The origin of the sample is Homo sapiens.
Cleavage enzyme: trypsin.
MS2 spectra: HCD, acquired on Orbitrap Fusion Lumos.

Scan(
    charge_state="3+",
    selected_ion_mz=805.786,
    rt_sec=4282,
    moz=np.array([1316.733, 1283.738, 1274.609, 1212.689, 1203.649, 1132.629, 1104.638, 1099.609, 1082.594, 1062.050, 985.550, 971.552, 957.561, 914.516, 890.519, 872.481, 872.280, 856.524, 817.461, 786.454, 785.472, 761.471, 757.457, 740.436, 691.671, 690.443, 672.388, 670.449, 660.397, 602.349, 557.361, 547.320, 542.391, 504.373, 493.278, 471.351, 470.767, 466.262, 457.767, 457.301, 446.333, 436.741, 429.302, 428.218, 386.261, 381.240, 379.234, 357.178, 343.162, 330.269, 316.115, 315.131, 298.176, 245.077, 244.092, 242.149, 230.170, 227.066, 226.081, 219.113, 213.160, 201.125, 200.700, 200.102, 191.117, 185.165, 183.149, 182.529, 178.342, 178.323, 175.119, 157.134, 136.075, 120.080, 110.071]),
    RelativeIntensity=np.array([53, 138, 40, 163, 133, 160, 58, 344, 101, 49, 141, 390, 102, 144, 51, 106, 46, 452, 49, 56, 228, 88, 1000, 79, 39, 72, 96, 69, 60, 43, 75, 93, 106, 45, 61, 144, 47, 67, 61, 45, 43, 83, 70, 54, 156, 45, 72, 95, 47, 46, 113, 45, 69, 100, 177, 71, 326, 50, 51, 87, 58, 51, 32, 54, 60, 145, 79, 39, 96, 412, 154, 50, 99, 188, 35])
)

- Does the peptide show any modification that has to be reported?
  Reportable modification: yes; a TMT 6/10/11-plex tag on K2.

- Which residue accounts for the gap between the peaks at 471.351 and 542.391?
  That is a gap of 71.040, so it matches alanine (A) (residue mass 71.037).

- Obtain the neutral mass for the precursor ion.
  It is 2414.336 Da, since (m/z − 1.00728) × 3 gives that value.

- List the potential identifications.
    IK(tmt)AQDEAFALQDVPLSSVVR (99%)

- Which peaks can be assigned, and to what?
  y1 at 175.119, y5 at 547.320, y6 at 660.397, y7 at 757.457, y7(2+) at 379.234, y8 at 856.524, y9 at 971.552, y10 at 1099.609, y11 at 1212.689, y12 at 1283.738, b2 at 471.351, b3 at 542.391, b4 at 670.449, b5 at 785.472, b6 at 914.516, b6(2+) at 457.767, b7 at 985.550, b7(2+) at 493.278, b8 at 1132.629, b9 at 1203.649, b10 at 1316.733, y7-NH3 at 740.436, y10-NH3 at 1082.594, a7 at 957.561, int. AF-CO at 191.117, int. AQ at 200.102, int. LS at 201.125, int. AF at 219.113, int. DE-H2O at 227.066, int. LQ at 242.149, int. QD at 244.092, int. DE at 245.077, int. PLS at 298.176, int. AQD at 315.131, int. DEA at 316.115, int. QDV at 343.162, int. LQD at 357.178, int. K(tmt)A at 429.302, int. K(tmt)AQ at 557.361, int. K(tmt)AQD at 672.388, F immonium at 120.080, tag ion at 230.170

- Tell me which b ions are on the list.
  b2, b3, b4, b5, b6, b7, b8, b9 and b10.

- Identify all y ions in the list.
  y1, y5, y6, y7, y8, y9, y10, y11 and y12.